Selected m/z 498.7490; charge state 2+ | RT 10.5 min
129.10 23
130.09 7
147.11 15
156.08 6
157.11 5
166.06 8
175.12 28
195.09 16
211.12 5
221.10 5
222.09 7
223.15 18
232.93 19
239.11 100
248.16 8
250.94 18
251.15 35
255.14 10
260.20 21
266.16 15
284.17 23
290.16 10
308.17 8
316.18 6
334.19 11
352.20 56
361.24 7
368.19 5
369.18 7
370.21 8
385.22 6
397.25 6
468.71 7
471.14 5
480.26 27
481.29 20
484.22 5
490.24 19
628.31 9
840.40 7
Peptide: RPDTSHQR (prob. 0.90)
Modified residues: none
Chemical formula: C39H65N17O14
Monoisotopic mass: 995.4897 Da
Precursor error: -6.3 ppm
Bonds covered: 3 of 7
Source protein: SMC5-SMC6 complex localization factor protein 2 (Slf2, Q6P9P0)
Species: Mus musculus
Identified fragments:
129.10 23 ?
130.09 7 ?
147.11 15 ?
156.08 6 ?
157.11 5 y1-18
166.06 8 ?
175.12 28 y1
195.09 16 ?
211.12 5 ?
221.10 5 ?
222.09 7 ?
223.15 18 ?
232.93 19 ?
239.11 100 ?
248.16 8 ?
250.94 18 ?
251.15 35 ?
255.14 10 ?
260.20 21 ?
266.16 15 ?
284.17 23 ?
290.16 10 ?
308.17 8 ?
316.18 6 ?
334.19 11 ?
352.20 56 ?
361.24 7 ?
368.19 5 ?
369.18 7 b3
370.21 8 ?
385.22 6 ?
397.25 6 ?
468.71 7 ?
471.14 5 ?
480.26 27 ?
481.29 20 ?
484.22 5 ?
490.24 19 p-17^2
628.31 9 y5
840.40 7 y7

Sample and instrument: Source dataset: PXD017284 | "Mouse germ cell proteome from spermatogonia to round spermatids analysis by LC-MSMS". The sample derives from Mus musculus. Recorded for this sample: material: male germ cells; fraction: fraction 1. The sample was digested using trypsin. Mass spectrometer Q Exactive HF, fragmentation HCD.